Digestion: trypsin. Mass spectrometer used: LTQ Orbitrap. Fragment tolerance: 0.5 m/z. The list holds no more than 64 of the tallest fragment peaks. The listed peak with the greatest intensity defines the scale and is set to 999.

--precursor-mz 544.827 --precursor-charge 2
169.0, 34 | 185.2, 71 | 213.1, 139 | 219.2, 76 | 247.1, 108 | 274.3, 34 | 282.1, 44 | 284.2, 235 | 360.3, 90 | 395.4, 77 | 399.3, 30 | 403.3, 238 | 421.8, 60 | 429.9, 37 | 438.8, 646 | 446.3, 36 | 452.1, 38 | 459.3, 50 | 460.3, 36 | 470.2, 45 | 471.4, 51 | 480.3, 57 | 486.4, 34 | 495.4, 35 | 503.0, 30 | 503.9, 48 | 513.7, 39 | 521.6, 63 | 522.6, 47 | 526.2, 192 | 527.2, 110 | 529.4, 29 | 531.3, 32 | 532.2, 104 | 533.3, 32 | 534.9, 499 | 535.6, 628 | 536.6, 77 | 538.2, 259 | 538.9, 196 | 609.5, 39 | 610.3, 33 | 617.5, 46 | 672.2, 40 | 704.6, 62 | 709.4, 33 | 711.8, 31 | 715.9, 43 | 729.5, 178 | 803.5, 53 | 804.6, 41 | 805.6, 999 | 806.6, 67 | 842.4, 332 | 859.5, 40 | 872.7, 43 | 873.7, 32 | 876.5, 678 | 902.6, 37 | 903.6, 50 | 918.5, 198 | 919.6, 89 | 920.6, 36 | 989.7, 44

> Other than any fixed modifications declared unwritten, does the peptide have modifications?
The answer is no.

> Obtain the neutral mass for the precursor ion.
Taking the proton mass 1.00728 off the m/z and then multiplying by 2 gives 1087.639 Da.

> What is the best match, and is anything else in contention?
LVAPVYTAVR
Certainty: 95%

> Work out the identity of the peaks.
185.2 = a2, 213.1 = b2, 274.3 = y2, 284.2 = b3, 403.3 = y7++, 438.8 = y8++, 446.3 = y4, 480.3 = b5, 535.6 = p-H2O++, 805.6 = y7, 806.6 = y7 iso1, 859.5 = y8-NH3, 876.5 = y8

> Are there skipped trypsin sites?
None were missed.

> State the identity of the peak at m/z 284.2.
The ion b3 gives the peak at m/z 284.2; it corresponds to the first 3 residues (LVA), charge 1+.

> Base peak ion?
The peak at m/z 805.6 is the ion y7, which here means the last 7 residues (PVYTAVR), charge 1+.